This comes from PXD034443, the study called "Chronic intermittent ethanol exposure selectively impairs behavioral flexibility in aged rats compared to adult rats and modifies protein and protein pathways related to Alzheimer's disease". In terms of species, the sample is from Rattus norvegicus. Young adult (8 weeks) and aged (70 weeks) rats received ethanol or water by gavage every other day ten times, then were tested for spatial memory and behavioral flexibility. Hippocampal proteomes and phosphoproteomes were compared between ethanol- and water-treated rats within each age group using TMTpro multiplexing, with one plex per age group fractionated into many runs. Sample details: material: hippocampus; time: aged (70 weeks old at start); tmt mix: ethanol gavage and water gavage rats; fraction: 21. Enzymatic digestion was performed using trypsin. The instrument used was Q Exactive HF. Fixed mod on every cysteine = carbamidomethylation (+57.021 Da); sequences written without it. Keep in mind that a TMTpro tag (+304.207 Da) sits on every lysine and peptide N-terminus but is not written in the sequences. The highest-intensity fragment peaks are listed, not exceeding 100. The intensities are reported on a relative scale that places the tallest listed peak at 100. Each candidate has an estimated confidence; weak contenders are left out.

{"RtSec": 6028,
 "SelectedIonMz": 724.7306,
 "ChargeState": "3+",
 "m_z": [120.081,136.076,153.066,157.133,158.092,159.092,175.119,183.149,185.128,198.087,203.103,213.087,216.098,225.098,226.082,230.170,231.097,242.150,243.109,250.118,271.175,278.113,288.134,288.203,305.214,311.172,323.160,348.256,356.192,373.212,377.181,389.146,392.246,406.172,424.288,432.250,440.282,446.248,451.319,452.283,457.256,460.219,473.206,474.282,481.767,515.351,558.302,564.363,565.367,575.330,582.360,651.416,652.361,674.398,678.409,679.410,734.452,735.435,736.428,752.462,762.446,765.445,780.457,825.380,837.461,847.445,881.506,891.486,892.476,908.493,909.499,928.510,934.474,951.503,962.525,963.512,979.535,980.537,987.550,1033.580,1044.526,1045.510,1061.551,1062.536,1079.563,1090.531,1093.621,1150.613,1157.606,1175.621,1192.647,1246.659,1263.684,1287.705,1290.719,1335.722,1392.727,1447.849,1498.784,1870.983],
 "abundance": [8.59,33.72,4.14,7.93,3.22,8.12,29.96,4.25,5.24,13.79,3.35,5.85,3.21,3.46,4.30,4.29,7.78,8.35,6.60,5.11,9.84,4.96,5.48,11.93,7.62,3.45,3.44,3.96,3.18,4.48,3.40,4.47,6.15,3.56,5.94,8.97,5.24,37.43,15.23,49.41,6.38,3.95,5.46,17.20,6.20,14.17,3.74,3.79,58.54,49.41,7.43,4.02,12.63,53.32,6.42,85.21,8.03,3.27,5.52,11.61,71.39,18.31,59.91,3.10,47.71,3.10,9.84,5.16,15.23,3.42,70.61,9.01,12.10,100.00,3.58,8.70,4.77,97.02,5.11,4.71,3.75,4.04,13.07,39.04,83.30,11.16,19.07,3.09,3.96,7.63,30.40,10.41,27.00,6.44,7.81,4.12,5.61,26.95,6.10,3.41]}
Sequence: FLNTEALQNYVTWLR - 0.99
Mods: only the fixed ones | Chemical formula: C95[13C]7H155N23[15N]2O27 | Precursor mass error: -0.0 ppm | Intensity explained: 81% | Bond coverage: 14 of 14 | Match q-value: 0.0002 | Taxon: Rattus norvegicus | Neutral mass: 2171.170 Da
Peak labels:
120.081	F immonium
136.076	Y immonium
157.133	int AL-CO
158.092	y1-NH3
159.092	W immonium
175.119	y1
185.128	int AL
198.087	int NT-H2O
203.103	int TE-CO
213.087	int TE-H2O
216.098	int NT
231.097	int TE
242.150	int LQ
243.109	int QN
250.118	int NY-CO
271.175	y2-NH3
278.113	int NY
288.134	int TW
288.203	y2
305.214	cleaved tag
356.192	int LQN
377.181	int NYV
406.172	int QNY
424.288	a1
452.283	b1
457.256	y3-NH3
474.282	y3
558.302	y4-NH3
565.367	b2
575.330	y4
651.416	a3
674.398	y5
679.410	b3
752.462	a4
762.446	b4-H2O
780.457	b4
837.461	y6
881.506	a5
891.486	b5-H2O
892.476	b5-NH3
909.499	b5
934.474	y7-NH3
951.503	y7
962.525	b6-H2O
963.512	b6-NH3
980.537	b6
1061.551	y8-H2O
1062.536	y8-NH3
1079.563	y8
1093.621	b7
1175.621	y9-NH3
1192.647	y9
1246.659	y10-NH3
1263.684	y10
1335.722	b9
1392.727	y11
1498.784	b10